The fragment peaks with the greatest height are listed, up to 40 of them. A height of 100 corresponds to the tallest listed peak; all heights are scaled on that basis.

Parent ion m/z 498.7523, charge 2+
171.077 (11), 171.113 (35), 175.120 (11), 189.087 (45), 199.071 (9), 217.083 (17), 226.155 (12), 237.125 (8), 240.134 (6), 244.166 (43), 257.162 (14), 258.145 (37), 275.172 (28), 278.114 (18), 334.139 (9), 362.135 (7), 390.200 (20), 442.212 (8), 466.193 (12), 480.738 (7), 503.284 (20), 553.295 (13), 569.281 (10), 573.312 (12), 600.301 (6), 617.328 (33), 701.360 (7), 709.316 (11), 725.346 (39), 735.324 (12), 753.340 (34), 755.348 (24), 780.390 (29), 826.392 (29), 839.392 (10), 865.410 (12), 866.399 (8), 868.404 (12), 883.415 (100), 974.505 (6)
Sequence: LGASDVSTPK with a sodium ion in place of a proton (+21.982 Da) (unlocalised)
Confidence in the match: 90%
Other candidates: none in contention
Measured neutral mass: 995.490 Da
Ion assignments: [(244.166, "y2"), (826.392, "y8"), (883.415, "y9"), (442.212, "y9²⁺"), (171.113, "b2"), (466.193, "b5"), (753.340, "b8"), (226.155, "y2-H2O"), (865.410, "y9-H2O"), (735.324, "b8-H2O"), (725.346, "a8"), (171.077, "int ST-H2O"), (189.087, "int ST")]

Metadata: Proteolysis: trypsin. Instrument | Q Exactive.